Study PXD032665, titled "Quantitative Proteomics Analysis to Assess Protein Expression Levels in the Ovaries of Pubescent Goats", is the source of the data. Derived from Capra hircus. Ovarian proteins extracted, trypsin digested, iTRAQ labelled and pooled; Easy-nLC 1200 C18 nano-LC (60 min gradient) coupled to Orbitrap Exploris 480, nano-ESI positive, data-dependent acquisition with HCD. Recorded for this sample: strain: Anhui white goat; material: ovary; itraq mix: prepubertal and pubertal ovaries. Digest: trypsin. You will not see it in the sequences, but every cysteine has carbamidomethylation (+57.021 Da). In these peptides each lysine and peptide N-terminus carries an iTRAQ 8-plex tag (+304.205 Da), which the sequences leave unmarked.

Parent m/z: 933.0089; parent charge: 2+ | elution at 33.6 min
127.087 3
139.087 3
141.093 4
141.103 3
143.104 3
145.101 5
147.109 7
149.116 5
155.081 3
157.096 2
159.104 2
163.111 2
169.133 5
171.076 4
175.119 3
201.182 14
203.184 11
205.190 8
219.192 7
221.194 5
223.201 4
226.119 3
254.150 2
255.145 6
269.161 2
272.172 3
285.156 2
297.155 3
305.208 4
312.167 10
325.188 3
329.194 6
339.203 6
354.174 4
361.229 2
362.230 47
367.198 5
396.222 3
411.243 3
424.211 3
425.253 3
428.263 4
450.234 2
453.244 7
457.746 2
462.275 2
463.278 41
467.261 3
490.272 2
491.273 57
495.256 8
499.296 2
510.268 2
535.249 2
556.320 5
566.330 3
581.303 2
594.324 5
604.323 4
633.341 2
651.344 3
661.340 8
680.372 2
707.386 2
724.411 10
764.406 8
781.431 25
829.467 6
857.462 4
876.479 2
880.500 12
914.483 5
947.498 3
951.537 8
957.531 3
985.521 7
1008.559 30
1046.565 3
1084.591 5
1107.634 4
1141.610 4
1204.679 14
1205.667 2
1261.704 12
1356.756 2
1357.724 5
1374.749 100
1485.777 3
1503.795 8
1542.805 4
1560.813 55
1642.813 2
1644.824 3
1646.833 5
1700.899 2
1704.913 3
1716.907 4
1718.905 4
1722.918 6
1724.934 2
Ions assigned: {"127.087": "int(GP-CO)", "155.081": "int(GP)", "157.096": "int(VG)", "171.076": "int(P[+15.9949]G)", "175.119": "y1", "226.119": "int(GPA)", "254.150": "int(GPV)", "255.145": "y2-NH3", "272.172": "y2", "285.156": "int(GAVG)", "297.155": "int(PAGA)", "312.167": "y3-NH3", "325.188": "int(PVGA)", "329.194": "y3", "362.230": "b1", "367.198": "int(P[+15.9949]GPV)", "396.222": "int(PAGAV)", "428.263": "y4", "453.244": "int(PAGAVG)", "463.278": "a2", "491.273": "b2", "495.256": "int(P[+15.9949]GPVGA)", "499.296": "y5", "556.320": "y6", "594.324": "y14-NH3²⁺", "604.323": "b3", "661.340": "b4", "707.386": "y8-NH3", "724.411": "y8", "764.406": "y9-NH3", "781.431": "y9", "829.467": "a6", "857.462": "b6", "880.500": "y10", "914.483": "b7", "951.537": "y11", "957.531": "a8", "985.521": "b8", "1008.559": "y12", "1084.591": "b9", "1107.634": "y13", "1141.610": "b10", "1204.679": "y14", "1261.704": "y15", "1357.724": "y16-NH3", "1374.749": "y16", "1485.777": "y17-H2O", "1503.795": "y17"}
Putative peptide: GEP[+15.9949]GPVGAVGPAGAVGPR - 0.90
Mods: oxidation on P3; Elemental formula: C74[13C]7H133N24[15N]O25; Monoisotopic mass: 1864.0110 Da; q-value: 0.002; Residues the ladder does not order: P11-A12